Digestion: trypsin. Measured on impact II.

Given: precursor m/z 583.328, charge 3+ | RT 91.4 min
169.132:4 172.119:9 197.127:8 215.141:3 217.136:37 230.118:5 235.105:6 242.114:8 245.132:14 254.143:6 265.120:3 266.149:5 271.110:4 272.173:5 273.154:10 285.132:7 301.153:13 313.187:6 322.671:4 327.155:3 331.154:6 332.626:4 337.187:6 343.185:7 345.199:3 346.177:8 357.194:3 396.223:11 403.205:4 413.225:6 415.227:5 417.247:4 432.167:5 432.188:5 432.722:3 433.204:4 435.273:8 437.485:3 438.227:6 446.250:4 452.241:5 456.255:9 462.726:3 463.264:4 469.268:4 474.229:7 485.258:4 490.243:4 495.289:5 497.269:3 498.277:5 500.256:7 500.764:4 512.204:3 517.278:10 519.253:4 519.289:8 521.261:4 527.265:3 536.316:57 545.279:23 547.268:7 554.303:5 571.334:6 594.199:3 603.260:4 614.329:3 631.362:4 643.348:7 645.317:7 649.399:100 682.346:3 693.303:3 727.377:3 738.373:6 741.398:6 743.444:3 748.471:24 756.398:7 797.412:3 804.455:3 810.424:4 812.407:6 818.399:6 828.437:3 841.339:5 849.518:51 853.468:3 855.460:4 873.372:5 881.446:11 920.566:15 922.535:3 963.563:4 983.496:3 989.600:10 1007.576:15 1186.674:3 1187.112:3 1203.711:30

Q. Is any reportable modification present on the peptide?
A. No, there is none to report.

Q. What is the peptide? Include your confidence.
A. MITGAAPVSATVLTFLR
Match confidence: 0.99

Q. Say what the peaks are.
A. 435.273 is y3, 536.316 is y4, 649.399 is y5, 748.471 is y6, 849.518 is y7, 920.566 is y8, 1007.576 is y9, 1203.711 is y11, 245.132 is b2, 346.177 is b3, 403.205 is b4, 474.229 is b5, 545.279 is b6, 741.398 is b8, 828.437 is b9, 519.289 is y4-NH3, 495.289 is y9-H2O++, 1186.674 is y11-NH3, 527.265 is b6-H2O, 810.424 is b9-H2O, 881.446 is b10-H2O, 217.136 is a2, 517.278 is a6, 169.132 is int. PV-CO, 197.127 is int. PV, 215.141 is int. IT, 301.153 is int. TGAA